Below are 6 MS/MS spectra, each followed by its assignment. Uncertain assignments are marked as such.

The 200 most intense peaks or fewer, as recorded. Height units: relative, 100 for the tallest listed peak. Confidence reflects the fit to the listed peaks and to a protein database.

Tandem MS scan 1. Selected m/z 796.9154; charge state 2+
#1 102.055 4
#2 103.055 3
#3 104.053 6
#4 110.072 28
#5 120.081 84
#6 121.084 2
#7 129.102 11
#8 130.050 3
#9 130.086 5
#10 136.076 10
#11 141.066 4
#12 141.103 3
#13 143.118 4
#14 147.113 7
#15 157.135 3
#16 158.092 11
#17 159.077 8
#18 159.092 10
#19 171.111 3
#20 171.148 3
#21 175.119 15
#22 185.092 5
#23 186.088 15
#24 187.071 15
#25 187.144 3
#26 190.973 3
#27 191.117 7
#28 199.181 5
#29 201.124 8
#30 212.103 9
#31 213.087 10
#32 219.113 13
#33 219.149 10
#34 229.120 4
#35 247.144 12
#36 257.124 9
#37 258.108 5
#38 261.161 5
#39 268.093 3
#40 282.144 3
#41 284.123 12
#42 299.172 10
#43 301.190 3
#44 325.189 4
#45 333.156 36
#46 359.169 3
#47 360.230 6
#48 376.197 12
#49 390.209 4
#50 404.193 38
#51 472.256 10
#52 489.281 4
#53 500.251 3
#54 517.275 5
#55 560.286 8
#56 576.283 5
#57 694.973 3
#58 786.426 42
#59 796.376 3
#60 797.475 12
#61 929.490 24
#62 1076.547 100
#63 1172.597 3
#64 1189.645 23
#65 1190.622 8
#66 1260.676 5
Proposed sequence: FANAIFE(me)PLWTNR 0.90
Modified residues: methylation on E7 | Calculated mass: 1591.8147 Da | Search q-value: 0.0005 | Protein: Glucose-6-phosphate 1-dehydrogenase (zwf, P54547) | Protein's organism: Bacillus subtilis | Observed mass: 1591.816 Da | Order not shown by the fragments: F1-A2, P8-L9, T11-N12
Marked peaks:
| m/z | ion |
|---|---|
| 1076.55 | y8 |
| 120.08 | imm(F) |
| 786.43 | y6 |
| 404.19 | b4 |
| 333.16 | b3 |
| 929.49 | y7 |
| 1189.65 | y9 |
| 186.09 | internal-AN |
| 175.12 | y1 |
| 219.11 | b2 |
| 376.20 | a4 |
| 158.09 | y1-NH3 |
| 159.09 | imm(W) |
| 299.17 | internal-NAI |
| 257.12 | internal-ANA |
| 191.12 | a2 |
| 1260.68 | y10 |
| 261.16 | internal-IF |
| 517.28 | b5 |
| 576.28 | y4 |
| 390.21 | y3 |
| 489.28 | a5 |
| 500.25 | b5-NH3 |
| 1172.60 | y9-NH3 |
| 121.08 | imm(F)+i |

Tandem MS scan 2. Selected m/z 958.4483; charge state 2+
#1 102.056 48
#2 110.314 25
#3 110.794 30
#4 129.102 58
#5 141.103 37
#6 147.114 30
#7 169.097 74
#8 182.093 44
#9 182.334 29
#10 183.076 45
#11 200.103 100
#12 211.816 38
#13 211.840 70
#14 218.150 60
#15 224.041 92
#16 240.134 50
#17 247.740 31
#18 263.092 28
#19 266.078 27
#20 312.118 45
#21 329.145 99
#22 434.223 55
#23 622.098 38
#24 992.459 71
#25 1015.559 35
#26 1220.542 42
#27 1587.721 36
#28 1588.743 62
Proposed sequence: QAEPAAQEVSEE(me)AQSEAK 0.20; or QAEPAAQEVSE(me)EAQSEAK 0.20
Observed mass: 1914.882 Da
Marked peaks under the best match:
| m/z | ion |
|---|---|
| 200.10 | b2 |
| 329.15 | b3 |
| 169.10 | internal-PA |
| 992.46 | y9 |
| 218.15 | y2 |
| 129.10 | y1-H2O |
| 434.22 | y4 |
| 240.13 | internal-PAA |
| 102.06 | imm(E) |
| 312.12 | b3-NH3 |
| 183.08 | b2-NH3 |
| 182.09 | b2-H2O |
| 1220.54 | y11 |
| 141.10 | internal-PA-CO |
| 1587.72 | y15 |
| 147.11 | y1 |

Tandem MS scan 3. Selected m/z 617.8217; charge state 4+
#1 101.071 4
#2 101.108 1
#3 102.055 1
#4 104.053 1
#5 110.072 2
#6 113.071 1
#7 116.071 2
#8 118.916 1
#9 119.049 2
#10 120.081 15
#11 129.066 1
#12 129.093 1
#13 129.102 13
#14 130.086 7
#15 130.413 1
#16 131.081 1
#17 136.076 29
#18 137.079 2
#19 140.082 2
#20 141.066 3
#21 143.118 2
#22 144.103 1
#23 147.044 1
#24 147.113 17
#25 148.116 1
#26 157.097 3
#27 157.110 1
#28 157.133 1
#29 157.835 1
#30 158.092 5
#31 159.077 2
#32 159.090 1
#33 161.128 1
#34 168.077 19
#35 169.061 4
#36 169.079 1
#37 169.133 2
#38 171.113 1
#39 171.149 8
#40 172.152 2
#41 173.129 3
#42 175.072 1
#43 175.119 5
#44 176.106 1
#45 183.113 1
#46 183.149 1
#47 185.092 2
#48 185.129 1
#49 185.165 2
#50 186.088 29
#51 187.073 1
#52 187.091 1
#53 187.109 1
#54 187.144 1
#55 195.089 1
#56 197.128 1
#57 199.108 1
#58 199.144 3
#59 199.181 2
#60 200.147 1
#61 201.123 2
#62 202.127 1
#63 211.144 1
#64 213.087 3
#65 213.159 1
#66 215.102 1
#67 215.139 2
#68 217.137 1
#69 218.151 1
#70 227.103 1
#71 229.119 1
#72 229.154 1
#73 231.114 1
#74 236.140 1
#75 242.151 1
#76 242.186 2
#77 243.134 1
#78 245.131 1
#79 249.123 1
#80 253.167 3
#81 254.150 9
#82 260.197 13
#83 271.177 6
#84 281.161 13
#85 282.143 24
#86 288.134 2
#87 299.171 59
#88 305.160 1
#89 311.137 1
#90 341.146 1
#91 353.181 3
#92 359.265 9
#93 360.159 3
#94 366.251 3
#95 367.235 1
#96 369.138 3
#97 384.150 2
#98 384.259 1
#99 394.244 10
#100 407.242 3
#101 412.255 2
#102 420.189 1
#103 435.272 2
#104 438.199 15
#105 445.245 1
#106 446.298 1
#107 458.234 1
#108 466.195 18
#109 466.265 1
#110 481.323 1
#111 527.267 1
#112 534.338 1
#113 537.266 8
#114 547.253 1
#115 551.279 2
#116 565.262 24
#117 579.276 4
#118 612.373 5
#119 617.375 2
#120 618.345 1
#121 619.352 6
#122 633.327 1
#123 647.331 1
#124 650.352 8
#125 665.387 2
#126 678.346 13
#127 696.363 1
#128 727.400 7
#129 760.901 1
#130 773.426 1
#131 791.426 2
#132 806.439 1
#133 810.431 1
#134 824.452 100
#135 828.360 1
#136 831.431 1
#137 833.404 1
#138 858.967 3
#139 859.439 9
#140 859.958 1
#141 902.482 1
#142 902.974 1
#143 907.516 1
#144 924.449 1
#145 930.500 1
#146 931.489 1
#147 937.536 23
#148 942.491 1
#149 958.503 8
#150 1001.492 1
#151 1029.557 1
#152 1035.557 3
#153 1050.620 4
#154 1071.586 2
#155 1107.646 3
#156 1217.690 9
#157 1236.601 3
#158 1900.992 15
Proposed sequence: YFTGVPSPVKRPE(me)DTDMVIFR 0.15; or YFTGVPSPVKRPED(me)TDMVIFR 0.10; or YFTGVPSPVKRPEDTD(me)MVIFR 0.10
Observed mass: 2467.258 Da
Marked peaks under the best match:
| m/z | ion |
|---|---|
| 136.08 | imm(Y) |
| 120.08 | imm(F) |
| 1900.99 | y16 |
| 158.09 | y1-NH3 |
| 175.12 | y1 |
| 1236.60 | y10 |
| 858.97 | y14^2 |
| 665.39 | y5 |
| 435.27 | y3 |
| 137.08 | imm(Y)+i |
| 104.05 | imm(M) |
| 305.16 | y2-NH3 |
| 311.14 | b2 |
| 902.48 | y15^2 |
| 647.33 | b6-H2O |
| 760.90 | y12^2 |
| 810.43 | y13^2 |
| 534.34 | y4 |
| 942.49 | y16-NH3^2 |
| 101.11 | imm(K) |
| 157.11 | y1-H2O |

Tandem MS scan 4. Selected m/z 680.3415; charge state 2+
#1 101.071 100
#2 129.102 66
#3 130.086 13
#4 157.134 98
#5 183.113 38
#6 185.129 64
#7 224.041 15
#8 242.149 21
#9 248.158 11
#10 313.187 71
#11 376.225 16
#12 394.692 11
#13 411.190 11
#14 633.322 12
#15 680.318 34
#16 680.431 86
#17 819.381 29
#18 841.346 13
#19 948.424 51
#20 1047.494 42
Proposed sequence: ALQVEADNE(me)QTK 0.85
Modified residues: methylation on E9 | Calculated mass: 1358.6678 Da | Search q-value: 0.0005 | Protein: Protein GrpE (grpE, P15874) | Protein's organism: Bacillus subtilis | Observed mass: 1358.668 Da | Order not shown by the fragments: A1-L2, A6-D7, N8-E9, T11-K12
Marked peaks:
| m/z | ion |
|---|---|
| 101.07 | imm(Q) |
| 157.13 | a2 |
| 313.19 | b3 |
| 129.10 | y1-H2O |
| 185.13 | b2 |
| 948.42 | y8 |
| 1047.49 | y9 |
| 819.38 | y7 |
| 242.15 | internal-LQ |
| 376.23 | y3 |
| 130.09 | y1-NH3 |
| 633.32 | y5 |
| 248.16 | y2 |

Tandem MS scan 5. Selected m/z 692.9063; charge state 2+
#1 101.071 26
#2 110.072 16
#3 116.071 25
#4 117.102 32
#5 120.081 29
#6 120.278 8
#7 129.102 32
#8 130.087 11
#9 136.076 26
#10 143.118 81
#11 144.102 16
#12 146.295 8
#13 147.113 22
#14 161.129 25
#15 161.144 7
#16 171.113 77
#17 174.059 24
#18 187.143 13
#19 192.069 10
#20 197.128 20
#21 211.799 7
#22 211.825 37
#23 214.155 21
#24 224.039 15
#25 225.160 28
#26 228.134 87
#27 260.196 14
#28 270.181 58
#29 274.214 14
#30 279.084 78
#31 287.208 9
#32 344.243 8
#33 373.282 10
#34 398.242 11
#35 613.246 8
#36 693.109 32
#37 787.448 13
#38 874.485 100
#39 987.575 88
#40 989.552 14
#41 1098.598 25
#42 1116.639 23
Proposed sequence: unidentified
Observed mass: 1383.798 Da

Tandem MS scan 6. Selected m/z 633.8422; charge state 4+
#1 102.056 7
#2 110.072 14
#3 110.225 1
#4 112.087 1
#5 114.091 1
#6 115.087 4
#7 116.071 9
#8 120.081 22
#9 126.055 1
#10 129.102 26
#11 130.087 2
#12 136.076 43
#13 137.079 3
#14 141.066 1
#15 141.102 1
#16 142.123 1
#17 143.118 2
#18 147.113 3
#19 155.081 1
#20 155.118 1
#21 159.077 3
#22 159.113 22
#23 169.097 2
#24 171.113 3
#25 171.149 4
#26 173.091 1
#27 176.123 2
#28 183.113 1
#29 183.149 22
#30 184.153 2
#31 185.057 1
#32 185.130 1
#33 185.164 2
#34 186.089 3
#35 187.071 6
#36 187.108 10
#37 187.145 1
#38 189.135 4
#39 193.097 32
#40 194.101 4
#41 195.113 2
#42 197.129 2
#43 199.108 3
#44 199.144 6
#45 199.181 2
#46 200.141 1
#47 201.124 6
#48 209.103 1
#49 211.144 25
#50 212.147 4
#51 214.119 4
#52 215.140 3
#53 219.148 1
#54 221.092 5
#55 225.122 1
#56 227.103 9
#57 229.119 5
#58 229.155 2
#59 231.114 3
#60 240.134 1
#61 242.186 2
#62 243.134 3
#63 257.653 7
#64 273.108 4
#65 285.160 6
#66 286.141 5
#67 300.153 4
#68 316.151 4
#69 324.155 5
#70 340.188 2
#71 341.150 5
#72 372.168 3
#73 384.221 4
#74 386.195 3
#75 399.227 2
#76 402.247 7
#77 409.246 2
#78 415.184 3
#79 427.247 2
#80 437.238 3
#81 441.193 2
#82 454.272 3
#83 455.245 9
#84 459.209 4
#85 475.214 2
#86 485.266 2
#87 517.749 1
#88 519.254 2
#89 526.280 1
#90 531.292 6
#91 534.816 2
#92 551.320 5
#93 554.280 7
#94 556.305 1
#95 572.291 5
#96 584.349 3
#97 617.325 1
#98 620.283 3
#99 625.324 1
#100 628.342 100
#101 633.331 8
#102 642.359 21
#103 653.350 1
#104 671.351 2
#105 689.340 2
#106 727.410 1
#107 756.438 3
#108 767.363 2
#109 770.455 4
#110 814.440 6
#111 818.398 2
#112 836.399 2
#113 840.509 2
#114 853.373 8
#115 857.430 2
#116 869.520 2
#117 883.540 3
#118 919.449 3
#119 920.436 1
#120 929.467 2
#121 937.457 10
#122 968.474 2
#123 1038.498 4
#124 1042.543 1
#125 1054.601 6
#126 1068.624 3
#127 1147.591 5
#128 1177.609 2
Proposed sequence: GYGEFKGDLAEVVVNALKPIQDR(me) 0.15; or GYGEFKGDLAEVVVNALKPIQD(me)R 0.10; or GYGEFKGDLAEVVVNALK(me)PIQDR 0.10
Observed mass: 2531.340 Da
Marked peaks under the best match:
| m/z | ion |
|---|---|
| 136.08 | imm(Y) |
| 193.10 | a2 |
| 120.08 | imm(F) |
| 642.36 | y5 |
| 102.06 | imm(E) |
| 1054.60 | y19-H2O^2 |
| 286.14 | internal-GDL |
| 221.09 | b2 |
| 770.46 | y6 |
| 1038.50 | b10 |
| 189.14 | y1 |
| 194.10 | a2+i |
| 1068.62 | y9 |
| 137.08 | imm(Y)+i |
| 883.54 | y7 |
| 584.35 | y10^2 |
| 399.23 | internal-AEVV |
| 534.82 | y9^2 |
| 625.32 | y5-NH3 |
| 1042.54 | b20-NH3^2 |

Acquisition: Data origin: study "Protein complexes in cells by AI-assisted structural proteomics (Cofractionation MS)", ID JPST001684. Sample source (organism): Bacillus subtilis subsp. subtilis str. 168. Protease used: trypsin. MS instrument: Q Exactive.